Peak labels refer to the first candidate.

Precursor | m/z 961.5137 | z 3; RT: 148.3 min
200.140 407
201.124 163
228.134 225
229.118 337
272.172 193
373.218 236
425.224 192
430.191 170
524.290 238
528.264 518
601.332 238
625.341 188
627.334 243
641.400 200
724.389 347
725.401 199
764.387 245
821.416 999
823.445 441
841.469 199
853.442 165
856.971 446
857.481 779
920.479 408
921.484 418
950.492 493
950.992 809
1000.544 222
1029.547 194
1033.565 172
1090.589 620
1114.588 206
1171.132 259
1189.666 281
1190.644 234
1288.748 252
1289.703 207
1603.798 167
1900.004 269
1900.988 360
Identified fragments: 821.416 y7 | 1090.589 y10 | 528.264 b5 | 856.971 y16^2 | 823.445 b8-H2O | 921.484 y8 13C | 920.479 y8 | 229.118 b2 | 1189.666 y11 | 1288.748 y12 | 764.387 y6 | 627.334 b6 | 524.290 int(PPMVV) | 601.332 y5 | 373.218 y3 | 841.469 b8 | 272.172 y2 | 425.224 int(PPMV) | 1033.565 y9 | 201.124 a2
Call: EVVEAVTIVETPPMVVVGIVGYVETPR
Probability correct: 90%
Calculated mass: 2881.5511 Da
Precursor error: -11.0 ppm
Protein match: Large ribosomal subunit protein uL3 (Rpl3, A0A8C2MUL9)
Taxon: Cricetulus griseus
Observed mass: 2881.519 Da
Stretches of unproven order: E1-V2, V3-A5, T7-I8, V9-T11, P12-V15, V23-E24, P26-R27

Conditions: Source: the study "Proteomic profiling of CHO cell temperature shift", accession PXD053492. The sample was prepared from Cricetulus griseus. Enzyme: trypsin. The peptide ions were fragmented by HCD; the mass spectrometer was Orbitrap Eclipse.